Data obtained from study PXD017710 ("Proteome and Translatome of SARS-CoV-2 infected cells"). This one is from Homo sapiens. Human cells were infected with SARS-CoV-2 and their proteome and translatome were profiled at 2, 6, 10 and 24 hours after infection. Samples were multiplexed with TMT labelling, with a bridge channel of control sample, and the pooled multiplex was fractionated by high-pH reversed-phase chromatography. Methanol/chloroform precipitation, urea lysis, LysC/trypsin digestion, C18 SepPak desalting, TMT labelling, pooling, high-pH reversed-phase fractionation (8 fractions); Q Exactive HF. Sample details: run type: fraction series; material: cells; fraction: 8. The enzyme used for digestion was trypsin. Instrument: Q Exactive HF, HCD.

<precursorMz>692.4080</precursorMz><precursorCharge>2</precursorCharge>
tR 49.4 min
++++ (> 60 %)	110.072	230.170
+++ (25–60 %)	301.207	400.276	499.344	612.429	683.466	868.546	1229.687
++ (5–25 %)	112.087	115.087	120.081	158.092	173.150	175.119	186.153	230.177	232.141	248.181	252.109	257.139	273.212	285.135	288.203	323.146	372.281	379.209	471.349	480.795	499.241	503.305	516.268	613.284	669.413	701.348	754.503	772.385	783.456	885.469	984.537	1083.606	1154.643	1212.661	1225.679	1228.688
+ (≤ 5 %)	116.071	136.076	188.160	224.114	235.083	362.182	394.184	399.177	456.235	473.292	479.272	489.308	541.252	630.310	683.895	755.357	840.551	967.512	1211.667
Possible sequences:
* (tmt)-AVVLAANHFGR | 0.99
Modifications: a TMT 6/10/11-plex tag on the N-terminus
Theoretical neutral mass: 1382.7986 Da
Bond coverage: 10 of 10
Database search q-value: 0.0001
Protein's organism: Homo sapiens
Order taken from the database: none
Peak labels: [(110.07, "imm H"), (112.09, "imm R-NH3"), (120.08, "imm F"), (158.09, "y1-NH3"), (175.12, "y1"), (224.11, "internal NH-CO"), (230.17, "cleaved tag"), (232.14, "y2"), (252.11, "internal NH"), (257.14, "internal HF-CO"), (273.21, "a1"), (285.14, "internal HF"), (301.21, "b1"), (323.15, "internal ANH"), (362.18, "y3-NH3"), (372.28, "a2"), (379.21, "y3"), (394.18, "internal AANH"), (399.18, "internal NHF"), (400.28, "b2"), (471.35, "a3"), (499.24, "y4-NH3"), (499.34, "b3"), (503.31, "b8²⁺"), (516.27, "y4"), (612.43, "b4"), (613.28, "y5-NH3"), (630.31, "y5"), (683.47, "b5"), (683.90, "precursor-NH3²⁺"), (701.35, "y6"), (754.50, "b6"), (755.36, "y7-NH3"), (772.39, "y7"), (840.55, "a7"), (868.55, "b7"), (885.47, "y8"), (967.51, "y9-NH3"), (984.54, "y9"), (1083.61, "y10")]